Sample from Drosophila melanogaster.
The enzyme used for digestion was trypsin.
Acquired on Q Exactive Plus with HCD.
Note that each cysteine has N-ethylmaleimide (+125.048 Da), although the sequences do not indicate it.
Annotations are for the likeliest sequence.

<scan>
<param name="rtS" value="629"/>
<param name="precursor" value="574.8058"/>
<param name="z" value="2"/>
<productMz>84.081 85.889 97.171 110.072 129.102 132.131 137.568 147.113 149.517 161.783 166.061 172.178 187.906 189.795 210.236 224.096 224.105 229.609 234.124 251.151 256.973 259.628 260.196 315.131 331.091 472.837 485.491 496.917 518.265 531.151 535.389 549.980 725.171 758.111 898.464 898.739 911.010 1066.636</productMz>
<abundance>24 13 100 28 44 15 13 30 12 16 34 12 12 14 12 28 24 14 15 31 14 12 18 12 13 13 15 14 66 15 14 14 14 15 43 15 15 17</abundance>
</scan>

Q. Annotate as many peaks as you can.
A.
147.11 y1
260.20 y2
898.46 y7
518.27 y8^2
251.15 b2
129.10 y1-H2O
84.08 immonium K-NH3
110.07 immonium H

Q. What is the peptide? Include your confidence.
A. IHHEDKEIK, probability 0.95

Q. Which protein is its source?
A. Uncharacterized protein, isoform G (Dmel\CG12065, A0A6H2EDG9), residues 352 to 360.